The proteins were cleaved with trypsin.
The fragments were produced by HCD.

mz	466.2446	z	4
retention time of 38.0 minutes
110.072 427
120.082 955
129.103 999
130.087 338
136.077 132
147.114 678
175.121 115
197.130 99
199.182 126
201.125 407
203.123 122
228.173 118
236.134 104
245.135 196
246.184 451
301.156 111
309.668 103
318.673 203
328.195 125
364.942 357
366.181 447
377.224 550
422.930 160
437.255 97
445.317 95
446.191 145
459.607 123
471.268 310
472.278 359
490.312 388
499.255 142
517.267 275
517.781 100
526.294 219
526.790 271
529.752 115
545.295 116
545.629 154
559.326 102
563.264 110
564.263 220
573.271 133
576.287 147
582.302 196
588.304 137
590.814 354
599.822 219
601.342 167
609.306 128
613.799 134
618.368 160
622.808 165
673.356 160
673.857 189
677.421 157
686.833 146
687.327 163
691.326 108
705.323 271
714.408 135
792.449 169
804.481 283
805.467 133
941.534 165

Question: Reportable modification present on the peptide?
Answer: No, none to report.

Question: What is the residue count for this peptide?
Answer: Length: 16 residues.

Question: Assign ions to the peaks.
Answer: 147.114 -> y1 +K; 246.184 -> y2 +V; 377.224 -> y3 +M; 490.312 -> y4 +I; 618.368 -> y5 +Q; 804.481 -> y7 +SV; 941.534 -> y8 +H; 471.268 -> y8++; 599.822 -> y10++ +EQ; 673.356 -> y11++ +F; 588.304 -> y15+++; 228.173 -> b2 +VK; 517.267 -> b5 +DSS; 529.752 -> b9++; 573.271 -> b10++ +S; 622.808 -> b11++ +V; 686.833 -> b12++ +Q; 129.103 -> y1-H2O; 130.087 -> y1-NH3; 601.342 -> y5-NH3; 526.294 -> y9-H2O++; 526.790 -> y9-NH3++; 590.814 -> y10-H2O++; 499.255 -> b5-H2O; 564.263 -> b10-H2O++; 613.799 -> b11-H2O++; 245.135 -> IM internal; 110.072 -> imm(H); 120.082 -> imm(F); 673.857 -> y11++ iso1

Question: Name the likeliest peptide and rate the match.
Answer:
* VKDSSFEQHSVQIMVK - confident